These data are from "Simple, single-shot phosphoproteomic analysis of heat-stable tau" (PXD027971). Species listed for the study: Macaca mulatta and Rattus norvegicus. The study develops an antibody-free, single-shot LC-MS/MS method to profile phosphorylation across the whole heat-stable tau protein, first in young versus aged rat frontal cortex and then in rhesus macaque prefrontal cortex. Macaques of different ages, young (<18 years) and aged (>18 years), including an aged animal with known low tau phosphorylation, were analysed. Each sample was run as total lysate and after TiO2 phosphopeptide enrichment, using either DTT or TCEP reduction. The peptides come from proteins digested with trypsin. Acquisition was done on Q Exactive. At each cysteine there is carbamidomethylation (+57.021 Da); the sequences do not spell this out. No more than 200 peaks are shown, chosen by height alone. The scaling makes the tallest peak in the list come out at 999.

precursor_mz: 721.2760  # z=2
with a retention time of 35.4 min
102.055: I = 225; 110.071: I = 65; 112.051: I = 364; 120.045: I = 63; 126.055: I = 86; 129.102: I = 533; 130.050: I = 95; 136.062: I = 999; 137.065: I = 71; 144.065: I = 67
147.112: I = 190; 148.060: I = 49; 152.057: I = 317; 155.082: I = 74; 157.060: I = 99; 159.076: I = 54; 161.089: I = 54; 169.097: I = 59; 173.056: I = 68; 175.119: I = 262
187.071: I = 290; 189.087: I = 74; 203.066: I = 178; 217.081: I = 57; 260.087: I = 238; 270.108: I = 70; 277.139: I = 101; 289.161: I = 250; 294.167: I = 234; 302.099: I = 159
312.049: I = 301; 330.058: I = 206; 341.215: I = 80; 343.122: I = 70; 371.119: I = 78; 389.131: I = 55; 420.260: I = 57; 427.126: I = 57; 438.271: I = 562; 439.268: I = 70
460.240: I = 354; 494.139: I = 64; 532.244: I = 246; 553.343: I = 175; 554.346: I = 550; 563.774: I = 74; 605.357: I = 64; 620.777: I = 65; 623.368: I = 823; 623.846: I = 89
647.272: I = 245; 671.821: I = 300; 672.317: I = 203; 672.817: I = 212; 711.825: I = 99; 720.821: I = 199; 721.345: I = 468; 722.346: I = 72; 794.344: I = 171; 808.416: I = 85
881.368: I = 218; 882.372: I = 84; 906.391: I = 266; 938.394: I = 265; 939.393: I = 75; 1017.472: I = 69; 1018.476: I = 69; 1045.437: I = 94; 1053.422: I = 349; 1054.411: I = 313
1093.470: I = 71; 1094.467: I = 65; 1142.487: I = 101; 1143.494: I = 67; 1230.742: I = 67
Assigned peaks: 175.119 y1, 289.161 y2, 532.244 y4, 647.272 y5, 794.344 y6, 881.368 y7, 938.394 y8, 1053.422 y9, 203.066 b2, 260.087 b3, 389.131 b4, 371.119 b4-H2O, 302.099 internal DGE, 102.055 imm E, 882.372 y7 iso1, 939.393 y8 iso1
Proposed sequence: SDGEDGSFDQDNR
Reliability: 0.99
Mass error: -1.0 ppm; Backbone bonds with an ion: 10 of 12; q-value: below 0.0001; Organism: Macaca mulatta